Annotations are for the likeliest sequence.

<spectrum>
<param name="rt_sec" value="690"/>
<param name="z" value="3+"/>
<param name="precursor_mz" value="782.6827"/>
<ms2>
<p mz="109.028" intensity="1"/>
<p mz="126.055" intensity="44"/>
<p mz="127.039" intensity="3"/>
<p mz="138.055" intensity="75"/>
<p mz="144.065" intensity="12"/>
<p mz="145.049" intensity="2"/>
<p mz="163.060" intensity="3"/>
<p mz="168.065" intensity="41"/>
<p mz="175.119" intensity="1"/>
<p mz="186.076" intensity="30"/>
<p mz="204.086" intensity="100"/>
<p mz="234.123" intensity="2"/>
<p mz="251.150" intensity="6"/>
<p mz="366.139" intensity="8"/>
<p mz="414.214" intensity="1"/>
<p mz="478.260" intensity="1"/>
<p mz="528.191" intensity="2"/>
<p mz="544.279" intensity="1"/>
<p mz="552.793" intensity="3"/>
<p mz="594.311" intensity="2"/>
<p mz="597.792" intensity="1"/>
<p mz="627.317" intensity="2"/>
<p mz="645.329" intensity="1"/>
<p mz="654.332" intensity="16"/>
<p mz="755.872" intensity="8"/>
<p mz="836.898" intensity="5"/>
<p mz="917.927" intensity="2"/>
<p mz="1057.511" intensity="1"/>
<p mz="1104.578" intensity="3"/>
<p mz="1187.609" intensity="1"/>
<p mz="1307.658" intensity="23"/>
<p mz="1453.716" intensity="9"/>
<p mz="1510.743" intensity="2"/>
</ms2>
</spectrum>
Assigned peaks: 175.12 [y1] | 478.26 [y4] | 251.15 [b2] | 414.21 [b3] | 627.32 [b5] | 138.06 [HexNAc fragment oxonium] | 144.07 [HexNAc fragment oxonium] | 168.07 [HexNAc-2H2O oxonium] | 186.08 [HexNAc-H2O oxonium] | 204.09 [HexNAc oxonium] | 366.14 [HexHexNAc oxonium] | 528.19 [Hex2HexNAc oxonium] | 552.79 [Y0++] | 654.33 [Y1++] | 755.87 [Y2++] | 836.90 [Y3++] | 917.93 [Y4++] | 1104.58 [Y0] | 1307.66 [Y1] | 1453.72 [Y1+Fuc] | 1510.74 [Y2]
Candidate: LHYN(HexNAc3Hex3Fuc1)VTTTR
ID confidence: high, 90%
PTMs: an N-glycan of composition HexNAc3Hex3Fuc1 on N4
Chemical formula: C96H156N18O49
Error: -0.2 ppm
Bond coverage: 4 of 8
Source protein: Maternal embryonic leucine zipper kinase (MELK, Q14680)
Taxon: Homo sapiens
Neutral mass: 2345.026 Da
Order not shown by the fragments: L1-H2, N4-V5

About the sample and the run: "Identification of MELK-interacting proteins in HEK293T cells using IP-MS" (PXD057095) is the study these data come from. Source species: Homo sapiens. Conditions of this sample: strain: HEK293T; material: cell lysate; extract: anti-FLAG immunoprecipitate, 3×FLAG peptide eluate; time: 48 h after transfection. Cleavage enzyme: trypsin. Acquired on Q Exactive HF with HCD.